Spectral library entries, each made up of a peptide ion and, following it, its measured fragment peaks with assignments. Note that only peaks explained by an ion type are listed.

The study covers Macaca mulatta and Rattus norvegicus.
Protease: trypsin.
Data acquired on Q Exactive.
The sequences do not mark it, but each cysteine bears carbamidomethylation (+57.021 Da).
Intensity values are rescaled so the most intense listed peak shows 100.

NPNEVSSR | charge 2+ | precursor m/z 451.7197
m/z 70.066: 100 [imm. P]
m/z 349.182: 83 [y3]
m/z 577.291: 52 [y5]
m/z 72.081: 52 [imm. V]
m/z 448.251: 50 [y4]
m/z 691.337: 44 [y6]
m/z 394.699: 34 [y7^2]
m/z 175.118: 34 [y1]
m/z 212.102: 32 [b2]
m/z 195.076: 28 [b2-17]
m/z 84.045: 20 [imm. E-18]
m/z 559.279: 20 [y5-18]
m/z 102.055: 19 [imm. E]
m/z 184.107: 17 [a2]
m/z 262.150: 16 [y2]
m/z 674.309: 15 [y6-17]
m/z 87.055: 12 [a1]
m/z 112.086: 6 [imm. R-17]
m/z 158.092: 6 [y1-17]
m/z 309.117: 6 [b3-17]
m/z 385.691: 5 [y7-18^2]
m/z 386.187: 4 [y7-17^2]
m/z 341.144: 4 [internal-PNE]
Probability: 0.99

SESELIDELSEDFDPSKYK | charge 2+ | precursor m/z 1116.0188
m/z 622.353: 100 [y5]
m/z 1572.698: 58 [y13]
m/z 1215.549: 31 [y10]
m/z 415.144: 28 [b4-18]
m/z 546.238: 27 [b5]
m/z 528.228: 27 [b5-18]
m/z 217.081: 26 [b2]
m/z 1685.783: 26 [y14]
m/z 1328.632: 25 [y11]
m/z 433.154: 23 [b4]
m/z 330.163: 23 [internal-SEL]
m/z 1457.673: 18 [y12]
m/z 313.185: 18 [internal-PSK]
m/z 999.473: 16 [y8]
m/z 518.246: 16 [a5]
m/z 310.176: 13 [y2]
m/z 304.114: 12 [b3]
m/z 884.448: 11 [y7]
m/z 312.154: 9 [internal-SEL-18]
m/z 286.102: 9 [b3-18]
m/z 737.376: 8 [y6]
m/z 476.249: 8 [internal-PSKY]
m/z 358.161: 7 [internal-IDE]
m/z 438.270: 7 [y3]
m/z 199.071: 7 [b2-18]
m/z 1439.657: 4 [y12-18]
m/z 189.086: 4 [a2]
m/z 1798.873: 4 [y15]
m/z 245.075: 3 [internal-DE]
m/z 1555.687: 3 [y13-17]
m/z 243.133: 3 [internal-EL]
m/z 641.311: 3 [b6-18]
m/z 443.245: 3 [internal-SELI]
m/z 1667.788: 3 [y14-18]
m/z 227.174: 3 [internal-LI]
Probability: 0.99

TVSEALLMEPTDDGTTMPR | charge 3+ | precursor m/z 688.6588
m/z 1090.482: 100 [y10]
m/z 173.128: 87 [a2]
m/z 662.326: 70 [y6]
m/z 777.365: 62 [y7]
m/z 288.118: 49 [internal-SEA]
m/z 892.376: 45 [y8]
m/z 993.427: 40 [y9]
m/z 545.743: 37 [y10^2]
m/z 272.172: 34 [y2]
m/z 201.123: 34 [b2]
m/z 1072.470: 29 [y10-18]
m/z 845.444: 25 [b8]
m/z 583.310: 24 [b6-18]
m/z 175.119: 23 [y1]
m/z 504.257: 22 [y4]
m/z 470.222: 17 [b5-18]
m/z 696.392: 17 [b7-18]
m/z 1219.521: 17 [y11]
m/z 401.201: 17 [internal-SEAL]
m/z 314.132: 15 [internal-PTD]
m/z 314.170: 14 [internal-EAL]
Probability: 0.99